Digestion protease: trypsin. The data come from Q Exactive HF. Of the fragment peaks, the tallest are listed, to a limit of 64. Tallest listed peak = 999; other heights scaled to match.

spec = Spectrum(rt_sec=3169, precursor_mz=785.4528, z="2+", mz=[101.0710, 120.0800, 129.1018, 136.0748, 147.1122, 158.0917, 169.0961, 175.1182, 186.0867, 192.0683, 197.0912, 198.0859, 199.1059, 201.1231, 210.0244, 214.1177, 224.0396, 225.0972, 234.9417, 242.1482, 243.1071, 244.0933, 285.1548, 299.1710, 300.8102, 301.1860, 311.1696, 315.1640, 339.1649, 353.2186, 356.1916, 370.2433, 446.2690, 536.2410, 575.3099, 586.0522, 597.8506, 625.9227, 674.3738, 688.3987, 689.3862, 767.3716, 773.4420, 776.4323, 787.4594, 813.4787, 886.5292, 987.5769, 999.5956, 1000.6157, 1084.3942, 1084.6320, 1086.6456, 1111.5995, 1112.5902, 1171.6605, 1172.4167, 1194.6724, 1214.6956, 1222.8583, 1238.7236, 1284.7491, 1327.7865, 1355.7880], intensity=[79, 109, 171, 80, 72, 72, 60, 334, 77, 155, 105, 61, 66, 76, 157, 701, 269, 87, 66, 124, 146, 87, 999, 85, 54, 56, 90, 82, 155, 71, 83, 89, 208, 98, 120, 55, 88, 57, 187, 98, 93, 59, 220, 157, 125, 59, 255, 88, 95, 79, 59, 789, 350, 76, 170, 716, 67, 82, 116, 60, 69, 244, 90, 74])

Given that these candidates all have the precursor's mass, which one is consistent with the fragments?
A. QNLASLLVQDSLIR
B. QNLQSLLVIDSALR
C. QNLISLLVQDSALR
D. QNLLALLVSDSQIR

B, sequence QNLQSLLVIDSALR. Tally of matched b and y ions: 5 for A, 10 for B, 6 for C and 5 for D.

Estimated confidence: 98%
Peak identities: 101.0710 [a1] | 158.0917 [y1-NH3] | 175.1182 [y1] | 225.0972 [b2-H2O] | 243.1071 [b2] | 339.1649 [b3-NH3] | 356.1916 [b3] | 446.2690 [y4] | 674.3738 [y6] | 773.4420 [y7] | 776.4323 [precursor-H2O²⁺] | 886.5292 [y8] | 1086.6456 [y10] | 1214.6956 [y11] | 1327.7865 [y12]